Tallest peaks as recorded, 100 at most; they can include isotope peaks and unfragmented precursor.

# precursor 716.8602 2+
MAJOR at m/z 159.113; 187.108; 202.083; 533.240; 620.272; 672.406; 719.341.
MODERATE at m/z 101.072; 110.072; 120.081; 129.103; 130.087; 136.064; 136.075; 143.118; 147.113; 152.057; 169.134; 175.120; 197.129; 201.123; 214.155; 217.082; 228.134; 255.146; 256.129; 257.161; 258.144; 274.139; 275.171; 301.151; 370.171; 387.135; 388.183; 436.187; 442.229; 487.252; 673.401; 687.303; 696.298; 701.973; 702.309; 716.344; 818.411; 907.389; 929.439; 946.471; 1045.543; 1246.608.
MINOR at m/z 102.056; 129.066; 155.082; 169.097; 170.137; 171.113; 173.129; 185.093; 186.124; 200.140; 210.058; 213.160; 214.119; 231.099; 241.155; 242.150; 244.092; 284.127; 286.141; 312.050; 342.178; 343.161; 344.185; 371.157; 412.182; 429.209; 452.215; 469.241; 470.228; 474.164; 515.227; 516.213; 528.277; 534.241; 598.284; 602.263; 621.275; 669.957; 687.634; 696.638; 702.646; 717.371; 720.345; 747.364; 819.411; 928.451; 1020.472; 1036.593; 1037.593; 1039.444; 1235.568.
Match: SVSNVQVVSPC[Carbamidomethyl]Q[Deamidated]K [0.90]
Modified residues: carbamidomethylation on C11 and deamidation on Q12
Error: +2.1 ppm
Bonds covered: 10 of 12
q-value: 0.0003
From protein: Phosphoethanolamine N-methyltransferase 2 (pmt-2, Q22993)
Protein's organism: Caenorhabditis elegans
Precursor neutral mass: 1431.706 Da
Ions assigned: y(1) 147.11; y(3) 436.19; y(4) 533.24; y(5) 620.27; y(6) 719.34; y(7) 818.41; y(8) 946.47; y(9) 1045.54; y(11) 1246.61; b(2) 187.11; b(3) 274.14; b(4) 388.18; b(5) 487.25; y(1)-H2O 129.10; y(1)-NH3 130.09; y(2)-H2O 258.14; y(4)-H2O 515.23; y(4)-NH3 516.21; y(5)-H2O 602.26; y(6)-NH3 702.31; y(8)-H2O 928.45; y(8)-NH3 929.44; b(2)-H2O 169.10; b(3)-H2O 256.13; b(4)-H2O 370.17; b(4)-NH3 371.16; b(5)-H2O 469.24; b(5)-NH3 470.23; b(6)-NH3 598.28; a(2) 159.11; int SP 185.09; int NV-CO 186.12; int VQ-CO 200.14; int SN 202.08; int NV 214.12; int VQ 228.13; int VSN 301.15; int NVQ 342.18; int PC[Carbamidomethyl]Q[Deamidated] 387.14; int SNVQ 429.21; int SPC[Carbamidomethyl]Q[Deamidated] 474.16; Q immonium 101.07; y(4) iso1 534.24; y(5) iso1 621.28; y(6) iso1 720.35; y(7) iso1 819.41

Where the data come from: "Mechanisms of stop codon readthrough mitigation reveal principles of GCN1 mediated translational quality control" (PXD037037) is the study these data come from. Species in the dataset: Caenorhabditis elegans and Homo sapiens. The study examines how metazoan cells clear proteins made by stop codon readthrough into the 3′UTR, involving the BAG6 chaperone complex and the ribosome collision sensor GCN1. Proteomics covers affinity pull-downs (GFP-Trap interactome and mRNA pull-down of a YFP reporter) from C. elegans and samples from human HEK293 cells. The digesting enzyme was trypsin. Which instrument and fragmentation? Q Exactive HF and HCD.